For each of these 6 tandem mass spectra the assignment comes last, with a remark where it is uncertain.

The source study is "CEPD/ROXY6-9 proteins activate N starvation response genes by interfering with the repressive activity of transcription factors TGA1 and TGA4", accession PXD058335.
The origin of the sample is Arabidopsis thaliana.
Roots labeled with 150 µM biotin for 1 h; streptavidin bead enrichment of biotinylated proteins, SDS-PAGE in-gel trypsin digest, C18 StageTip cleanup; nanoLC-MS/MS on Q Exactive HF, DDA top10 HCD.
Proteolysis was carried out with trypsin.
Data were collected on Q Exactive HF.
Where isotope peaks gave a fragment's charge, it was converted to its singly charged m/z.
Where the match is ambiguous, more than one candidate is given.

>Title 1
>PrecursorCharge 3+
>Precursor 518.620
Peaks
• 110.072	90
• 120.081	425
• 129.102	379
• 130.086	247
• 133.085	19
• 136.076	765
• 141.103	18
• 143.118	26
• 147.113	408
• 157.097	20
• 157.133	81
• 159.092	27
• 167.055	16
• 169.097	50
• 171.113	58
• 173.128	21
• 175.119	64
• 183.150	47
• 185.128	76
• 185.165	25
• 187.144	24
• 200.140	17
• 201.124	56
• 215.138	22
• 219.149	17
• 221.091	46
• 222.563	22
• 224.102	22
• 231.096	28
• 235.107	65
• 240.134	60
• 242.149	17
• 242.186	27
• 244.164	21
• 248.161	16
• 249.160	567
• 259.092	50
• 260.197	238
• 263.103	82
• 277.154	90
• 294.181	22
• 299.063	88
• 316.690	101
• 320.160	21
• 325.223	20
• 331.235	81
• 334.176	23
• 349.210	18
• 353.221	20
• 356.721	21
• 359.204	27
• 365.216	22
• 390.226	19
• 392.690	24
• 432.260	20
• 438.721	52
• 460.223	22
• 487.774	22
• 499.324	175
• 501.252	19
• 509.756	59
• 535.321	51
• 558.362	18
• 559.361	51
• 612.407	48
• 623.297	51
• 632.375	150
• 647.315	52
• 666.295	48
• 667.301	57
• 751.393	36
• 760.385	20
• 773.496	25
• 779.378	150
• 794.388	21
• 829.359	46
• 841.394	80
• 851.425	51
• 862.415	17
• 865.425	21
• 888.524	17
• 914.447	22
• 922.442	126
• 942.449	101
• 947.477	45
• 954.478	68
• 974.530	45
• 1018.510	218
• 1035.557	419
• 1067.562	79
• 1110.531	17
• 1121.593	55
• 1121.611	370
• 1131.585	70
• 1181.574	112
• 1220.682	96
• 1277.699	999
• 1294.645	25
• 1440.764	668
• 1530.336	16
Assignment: IYGVFD(-18.01)HQLPAALK - 0.85; else something else - 0.15
Modifications: dehydration on D6
Theoretical neutral mass: 1552.8402 Da
Protein match: Phragmoplastin DRP1C (DRP1C, Q8LF21)
Position in protein: 361-374
Identified fragments:
imm. H: 110.072
imm. F: 120.081
y(1)-H2O: 129.102
y(1)-NH3: 130.086
imm. Y: 136.076
int(PA-CO): 141.103
y(1): 147.113
int(GV): 157.097
int(AL-CO): 157.133
int(PA): 169.097
int(AL): 185.128
int(YG): 221.091
int(PAA): 240.134
int(QL): 242.149
y(2)-H2O: 242.186
a(2): 249.160
y(2): 260.197
b(2): 277.154
int(YGV): 320.160
y(3): 331.235
b(3): 334.176
int(LPAA): 353.221
y(9)++: 487.774
y(5): 499.324
y(6): 612.407
a(8): 914.447
b(8): 942.449
y(10): 1121.611
y(11): 1220.682
y(12): 1277.699
b(12): 1294.645
y(13): 1440.764

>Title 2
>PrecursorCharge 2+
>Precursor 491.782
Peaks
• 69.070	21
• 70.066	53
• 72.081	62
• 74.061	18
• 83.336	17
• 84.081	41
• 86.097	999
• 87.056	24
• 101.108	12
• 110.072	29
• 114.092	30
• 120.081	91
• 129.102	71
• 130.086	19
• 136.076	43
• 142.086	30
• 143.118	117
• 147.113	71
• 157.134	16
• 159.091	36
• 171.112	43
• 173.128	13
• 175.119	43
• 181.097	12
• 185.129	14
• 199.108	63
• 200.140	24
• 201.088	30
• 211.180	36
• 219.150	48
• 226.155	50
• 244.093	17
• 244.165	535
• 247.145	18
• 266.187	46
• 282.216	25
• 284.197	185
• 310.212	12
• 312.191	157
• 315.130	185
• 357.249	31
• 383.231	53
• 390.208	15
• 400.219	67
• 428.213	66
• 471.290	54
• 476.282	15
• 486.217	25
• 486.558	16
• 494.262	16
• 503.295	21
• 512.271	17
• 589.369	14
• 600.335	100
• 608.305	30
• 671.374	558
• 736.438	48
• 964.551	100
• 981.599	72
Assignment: (+27.99)-IGIAENIPK - 0.90
Modifications: formylation on the N-terminus
Theoretical neutral mass: 981.5495 Da
Identified fragments:
imm. P: 70.066
imm. K-NH3: 84.081
imm. L/I: 86.097
imm. N: 87.056
imm. K: 101.108
a(1): 114.092
y(1)-H2O: 129.102
y(1)-NH3: 130.086
b(1): 142.086
y(1): 147.113
int(IA-CO): 157.134
a(2): 171.112
b(2)-H2O: 181.097
int(IA): 185.129
b(2): 199.108
int(AE): 201.088
y(2)-H2O: 226.155
int(EN): 244.093
y(2): 244.165
a(3): 284.197
b(3): 312.191
int(AEN): 315.130
y(3): 357.249
b(4): 383.231
int(IAEN): 428.213
y(4): 471.290
b(5)-H2O: 494.262
b(5): 512.271
y(5): 600.335
b(6)-H2O: 608.305
y(6): 671.374

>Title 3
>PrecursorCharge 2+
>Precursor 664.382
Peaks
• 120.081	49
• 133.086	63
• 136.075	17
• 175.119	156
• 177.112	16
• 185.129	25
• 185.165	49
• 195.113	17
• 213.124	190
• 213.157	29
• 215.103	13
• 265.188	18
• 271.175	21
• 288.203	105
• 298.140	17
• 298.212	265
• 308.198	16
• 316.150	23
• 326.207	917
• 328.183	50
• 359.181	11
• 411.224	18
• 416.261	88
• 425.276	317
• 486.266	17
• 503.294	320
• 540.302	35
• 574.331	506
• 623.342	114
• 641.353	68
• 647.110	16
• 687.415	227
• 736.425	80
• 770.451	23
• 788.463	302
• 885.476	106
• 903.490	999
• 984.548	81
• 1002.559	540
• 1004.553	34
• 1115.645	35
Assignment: (+27.99)-IALVDTLASQIR - 0.90
Modifications: formylation on the N-terminus
Theoretical neutral mass: 1326.7507 Da
Identified fragments:
y(1): 175.119
a(2): 185.129
b(2)-H2O: 195.113
b(2): 213.124
int(VD): 215.103
y(2)-NH3: 271.175
y(2): 288.203
int(VDT-H2O): 298.140
a(3): 298.212
b(3)-H2O: 308.198
int(VDT): 316.150
b(3): 326.207
y(3): 416.261
b(4): 425.276
y(4)-NH3: 486.266
y(4): 503.294
b(5): 540.302
y(5): 574.331
b(6)-H2O: 623.342
b(6): 641.353
y(6): 687.415
b(7)-H2O: 736.425
y(7)-H2O: 770.451
y(7): 788.463
y(8)-H2O: 885.476
y(8): 903.490
y(9)-H2O: 984.548
y(9): 1002.559
y(10): 1115.645

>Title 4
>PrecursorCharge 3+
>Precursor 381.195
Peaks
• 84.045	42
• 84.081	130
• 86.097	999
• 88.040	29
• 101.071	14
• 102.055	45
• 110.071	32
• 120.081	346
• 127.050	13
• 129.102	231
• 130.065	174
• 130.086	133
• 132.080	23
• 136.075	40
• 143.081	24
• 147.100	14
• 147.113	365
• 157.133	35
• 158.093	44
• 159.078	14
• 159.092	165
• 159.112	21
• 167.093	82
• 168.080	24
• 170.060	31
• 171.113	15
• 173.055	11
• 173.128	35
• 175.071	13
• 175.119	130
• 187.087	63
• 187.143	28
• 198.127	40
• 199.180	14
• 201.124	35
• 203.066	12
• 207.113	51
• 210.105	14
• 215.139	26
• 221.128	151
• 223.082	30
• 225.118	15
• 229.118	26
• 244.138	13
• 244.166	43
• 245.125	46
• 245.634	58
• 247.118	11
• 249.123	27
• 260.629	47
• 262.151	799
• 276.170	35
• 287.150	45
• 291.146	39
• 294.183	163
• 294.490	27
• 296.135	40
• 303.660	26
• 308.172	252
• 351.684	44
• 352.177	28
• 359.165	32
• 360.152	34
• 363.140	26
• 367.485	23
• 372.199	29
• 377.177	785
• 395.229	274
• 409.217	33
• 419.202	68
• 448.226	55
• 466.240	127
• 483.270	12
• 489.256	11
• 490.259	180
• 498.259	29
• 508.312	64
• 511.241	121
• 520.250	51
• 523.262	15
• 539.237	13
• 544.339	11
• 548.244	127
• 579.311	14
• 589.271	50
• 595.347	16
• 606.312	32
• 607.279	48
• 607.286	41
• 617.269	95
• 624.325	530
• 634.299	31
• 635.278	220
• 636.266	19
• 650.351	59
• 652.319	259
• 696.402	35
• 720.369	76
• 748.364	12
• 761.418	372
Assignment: IH(+57.02)TGWLDSR - 0.45; else (+57.02)-IHTGWLDSR - 0.40
Identified fragments (top candidate):
imm. L/I: 86.097
imm. D: 88.040
imm. H: 110.071
y(1)-NH3: 158.093
imm. W: 159.092
int(DS-CO): 175.071
y(1): 175.119
int(LD-CO): 201.124
int(DS): 203.066
int(LD): 229.118
y(2)-H2O: 244.138
y(2)-NH3: 245.125
y(4)++: 245.634
y(2): 262.151
int(H(+57.02)T): 296.135
b(2): 308.172
y(3)-H2O: 359.165
y(3)-NH3: 360.152
y(3): 377.177
b(3): 409.217
b(4)-H2O: 448.226
b(4): 466.240
y(4): 490.259
int(H(+57.02)TGW): 539.237
a(5): 624.325
b(5): 652.319

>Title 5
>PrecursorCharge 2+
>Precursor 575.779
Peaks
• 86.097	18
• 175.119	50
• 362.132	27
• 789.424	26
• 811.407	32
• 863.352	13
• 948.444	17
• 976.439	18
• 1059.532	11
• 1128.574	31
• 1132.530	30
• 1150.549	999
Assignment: (+27.99)-REEM(+15.99)SSVLR - 0.30; else something else - 0.70
Identified fragments:
imm. L/I: 86.097
y(1): 175.119
b(7): 863.352
y(8)-H2O: 948.444
b(8): 976.439
precursor: 1150.549

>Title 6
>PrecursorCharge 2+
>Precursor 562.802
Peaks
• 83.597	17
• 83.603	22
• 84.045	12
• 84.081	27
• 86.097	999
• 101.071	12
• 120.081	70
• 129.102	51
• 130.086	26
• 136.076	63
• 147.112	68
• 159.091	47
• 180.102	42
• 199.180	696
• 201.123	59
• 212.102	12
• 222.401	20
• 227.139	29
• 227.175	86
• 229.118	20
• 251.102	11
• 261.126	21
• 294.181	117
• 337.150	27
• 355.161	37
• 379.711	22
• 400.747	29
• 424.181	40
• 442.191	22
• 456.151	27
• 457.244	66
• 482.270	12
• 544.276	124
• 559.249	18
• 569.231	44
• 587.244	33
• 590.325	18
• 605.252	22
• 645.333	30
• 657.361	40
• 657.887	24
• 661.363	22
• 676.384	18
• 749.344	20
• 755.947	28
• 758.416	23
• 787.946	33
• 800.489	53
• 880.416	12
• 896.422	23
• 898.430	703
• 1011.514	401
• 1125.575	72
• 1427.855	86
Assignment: LID(-18.01)GSISYFK - 0.75; else LIDGS(-18.01)ISYFK - 0.10
Protein match: Phragmoplastin DRP1C (DRP1C, Q8LF21)
Position in protein: 411-420
Identified fragments (top candidate):
imm. K-NH3: 84.081
imm. L/I: 86.097
imm. F: 120.081
y(1)-H2O: 129.102
y(1)-NH3: 130.086
imm. Y: 136.076
y(1): 147.112
a(2): 199.180
int(SI): 201.123
b(2): 227.175
int(SY): 251.102
y(2): 294.181
int(ID(-18.01)GS): 355.161
y(3): 457.244
y(4): 544.276
y(5): 657.361
y(8)-H2O: 880.416
y(8): 898.430
y(9): 1011.514